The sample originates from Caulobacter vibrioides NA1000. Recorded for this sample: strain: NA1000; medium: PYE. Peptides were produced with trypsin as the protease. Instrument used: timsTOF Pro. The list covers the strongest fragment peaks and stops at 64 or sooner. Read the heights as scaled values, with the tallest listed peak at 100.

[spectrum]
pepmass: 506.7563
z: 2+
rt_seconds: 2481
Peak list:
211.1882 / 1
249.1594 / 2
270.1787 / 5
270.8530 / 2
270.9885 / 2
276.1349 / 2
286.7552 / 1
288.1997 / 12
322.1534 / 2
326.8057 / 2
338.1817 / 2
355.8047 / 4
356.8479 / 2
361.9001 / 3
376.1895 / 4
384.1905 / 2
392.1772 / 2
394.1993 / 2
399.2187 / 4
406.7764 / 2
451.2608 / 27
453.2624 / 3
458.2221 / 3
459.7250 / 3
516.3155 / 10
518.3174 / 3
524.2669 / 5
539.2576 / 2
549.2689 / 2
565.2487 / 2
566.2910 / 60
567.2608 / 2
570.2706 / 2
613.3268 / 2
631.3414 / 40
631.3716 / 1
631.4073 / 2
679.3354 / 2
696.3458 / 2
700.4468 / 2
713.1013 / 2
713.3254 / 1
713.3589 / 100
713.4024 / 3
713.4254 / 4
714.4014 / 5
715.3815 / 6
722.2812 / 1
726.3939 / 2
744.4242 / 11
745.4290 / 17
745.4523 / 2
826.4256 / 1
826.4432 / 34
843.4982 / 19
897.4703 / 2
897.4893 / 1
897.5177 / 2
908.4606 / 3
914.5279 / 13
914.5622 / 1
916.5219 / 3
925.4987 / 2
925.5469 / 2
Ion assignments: y_2 +YR (338.1817) | y_3 +I (451.2608) | y_4 +D (566.2910) | y_5 +F (713.3589) | y_6 +L (826.4432) | y_4-NH3 (549.2689) | internal-DIY (392.1772)
Peptide call: DALFDIYR, 99%
Formula: C47H69N11O14
Mass error: -4.4 ppm
Intensity explained: 48%
Bond coverage: 5 of 7
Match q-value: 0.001
Protein: DNA-directed RNA polymerase subunit beta (rpoB, B8GZW7)
Location: 369-376
Precursor neutral mass: 1011.498 Da
Order taken from the database: D1-A2, Y7-R8